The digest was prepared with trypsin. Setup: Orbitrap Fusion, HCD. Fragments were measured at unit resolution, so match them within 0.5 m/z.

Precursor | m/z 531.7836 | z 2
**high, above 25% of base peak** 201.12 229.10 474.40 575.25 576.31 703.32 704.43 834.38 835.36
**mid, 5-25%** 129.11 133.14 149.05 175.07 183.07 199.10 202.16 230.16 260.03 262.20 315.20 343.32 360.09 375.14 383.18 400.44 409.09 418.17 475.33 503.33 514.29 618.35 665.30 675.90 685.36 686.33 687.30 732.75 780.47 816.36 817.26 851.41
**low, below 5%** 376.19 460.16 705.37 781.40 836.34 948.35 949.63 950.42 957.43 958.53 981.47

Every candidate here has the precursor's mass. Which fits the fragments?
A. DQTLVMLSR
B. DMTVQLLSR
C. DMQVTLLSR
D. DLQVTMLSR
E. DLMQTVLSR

DLMQTVLSR, candidate E.

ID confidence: firm, 99%
Ions assigned: 175.07: y1 | 201.12: a2 | 229.10: b2 | 262.20: y2 | 343.32: y6-H2O 2+ | 360.09: b3 | 375.14: y3 | 376.19: y3 isotope | 418.17: y7 2+ | 460.16: a4 | 474.40: y8 2+ or y4 | 575.25: y5 | 576.31: y5 isotope | 685.36: y6-H2O | 686.33: y6-NH3 | 687.30: y6-NH3 isotope | 703.32: y6 | 816.36: y7-H2O | 834.38: y7 | 835.36: y7 isotope